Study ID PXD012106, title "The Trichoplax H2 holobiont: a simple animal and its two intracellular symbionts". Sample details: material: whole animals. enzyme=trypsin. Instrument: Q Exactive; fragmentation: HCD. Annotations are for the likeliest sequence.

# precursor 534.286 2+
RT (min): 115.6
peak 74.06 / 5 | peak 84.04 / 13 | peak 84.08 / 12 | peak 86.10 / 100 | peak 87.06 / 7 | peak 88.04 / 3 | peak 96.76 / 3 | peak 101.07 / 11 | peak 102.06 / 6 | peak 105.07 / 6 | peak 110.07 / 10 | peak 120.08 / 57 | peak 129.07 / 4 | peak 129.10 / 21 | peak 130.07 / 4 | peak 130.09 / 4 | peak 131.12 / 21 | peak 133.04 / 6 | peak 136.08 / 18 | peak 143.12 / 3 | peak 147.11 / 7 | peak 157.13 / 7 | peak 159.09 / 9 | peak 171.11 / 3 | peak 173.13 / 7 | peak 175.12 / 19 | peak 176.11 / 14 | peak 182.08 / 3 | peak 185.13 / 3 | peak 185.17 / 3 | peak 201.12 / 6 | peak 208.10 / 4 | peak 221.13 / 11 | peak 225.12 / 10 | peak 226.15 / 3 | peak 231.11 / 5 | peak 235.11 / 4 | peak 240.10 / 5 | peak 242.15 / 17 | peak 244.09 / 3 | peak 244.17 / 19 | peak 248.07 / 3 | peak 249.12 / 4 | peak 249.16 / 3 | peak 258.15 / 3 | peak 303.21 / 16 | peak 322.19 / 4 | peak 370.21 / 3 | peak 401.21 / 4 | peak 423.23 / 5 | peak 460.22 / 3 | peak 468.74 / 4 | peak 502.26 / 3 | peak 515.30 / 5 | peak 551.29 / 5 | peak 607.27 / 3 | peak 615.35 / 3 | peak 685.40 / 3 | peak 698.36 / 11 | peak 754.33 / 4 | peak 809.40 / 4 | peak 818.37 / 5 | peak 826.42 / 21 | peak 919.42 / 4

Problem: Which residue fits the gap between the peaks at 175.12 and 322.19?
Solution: Difference 147.07, in line with phenylalanine (F) (residue mass 147.07).

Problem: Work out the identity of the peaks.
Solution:
| m/z | ion |
|---|---|
| 175.12 | y1 +R |
| 322.19 | y2 +F |
| 423.23 | y3 +T |
| 551.29 | y4 +Q |
| 698.36 | y5 +F |
| 826.42 | y6 +Q |
| 242.15 | b2 +LQ |
| 370.21 | b3 +Q |
| 809.40 | y6-NH3 |
| 468.74 | y7-H2O^2+ |
| 225.12 | b2-NH3 |
| 221.13 | internal TF-CO |
| 231.11 | internal TF-H2O |
| 249.12 | internal TF |
| 74.06 | immonium T |
| 84.04 | immonium Q-NH3 |
| 86.10 | immonium L/I |
| 101.07 | immonium Q |
| 120.08 | immonium F |

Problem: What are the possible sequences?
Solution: LQQFQTFR
Confidence in the match: high, 99%
Other candidates: -